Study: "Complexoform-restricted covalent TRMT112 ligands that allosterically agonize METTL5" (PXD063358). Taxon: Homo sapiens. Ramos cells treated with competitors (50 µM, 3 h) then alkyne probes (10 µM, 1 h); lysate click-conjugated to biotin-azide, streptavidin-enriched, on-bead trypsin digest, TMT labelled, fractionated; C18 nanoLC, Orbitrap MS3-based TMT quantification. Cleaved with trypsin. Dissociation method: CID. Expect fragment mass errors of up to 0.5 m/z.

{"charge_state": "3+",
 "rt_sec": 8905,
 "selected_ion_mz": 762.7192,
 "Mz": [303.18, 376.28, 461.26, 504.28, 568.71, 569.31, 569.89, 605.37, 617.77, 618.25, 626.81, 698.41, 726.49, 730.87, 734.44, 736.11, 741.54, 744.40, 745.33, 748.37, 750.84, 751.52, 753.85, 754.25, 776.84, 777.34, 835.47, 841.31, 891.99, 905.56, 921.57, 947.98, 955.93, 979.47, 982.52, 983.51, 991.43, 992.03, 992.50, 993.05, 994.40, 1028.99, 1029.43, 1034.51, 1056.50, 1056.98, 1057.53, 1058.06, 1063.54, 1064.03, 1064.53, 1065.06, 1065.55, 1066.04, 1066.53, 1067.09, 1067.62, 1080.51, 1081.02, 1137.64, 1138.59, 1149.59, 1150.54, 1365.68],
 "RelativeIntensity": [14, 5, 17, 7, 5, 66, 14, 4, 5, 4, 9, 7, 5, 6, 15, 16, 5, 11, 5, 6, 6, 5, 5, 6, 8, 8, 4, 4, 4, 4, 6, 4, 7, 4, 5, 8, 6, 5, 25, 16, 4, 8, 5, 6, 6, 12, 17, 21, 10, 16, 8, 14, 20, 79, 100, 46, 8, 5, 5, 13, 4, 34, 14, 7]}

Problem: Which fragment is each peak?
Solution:
303.18: y2 +QR
921.57: y5 +GK[+304.2071]E
1137.64: y7 +SE
569.31: y7++
626.81: y8++ +D
748.37: y10++ +NE
776.84: y11++ +G
891.99: y13++ +TE
955.93: y14++ +Q
376.28: b1 +[+304.2071]-A
504.28: b2 +Q
605.37: b3 +T
734.44: b4 +E
905.56: b6 +GN
1034.51: b7 +E
1149.59: b8 +D
1365.68: b10 +SE
992.50: b13++ +GK[+304.2071]E
1056.98: b14++ +Q
983.51: b13-H2O++
461.26: y5++ or y9+++
1138.59: y7 13C
1150.54: b8 13C

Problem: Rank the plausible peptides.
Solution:
1) [+304.2071]-AQTEGNEDSEGK[+304.2071]EQR [99%]

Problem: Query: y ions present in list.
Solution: y2, y5, y7, y8, y10, y11, y13 and y14.

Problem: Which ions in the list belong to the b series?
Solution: b1, b2, b3, b4, b6, b7, b8, b10, b13 and b14.

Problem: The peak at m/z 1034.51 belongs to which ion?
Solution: You are looking at b7 at m/z 1034.51, which corresponds to the first 7 residues (AQTEGNE), charge 1+.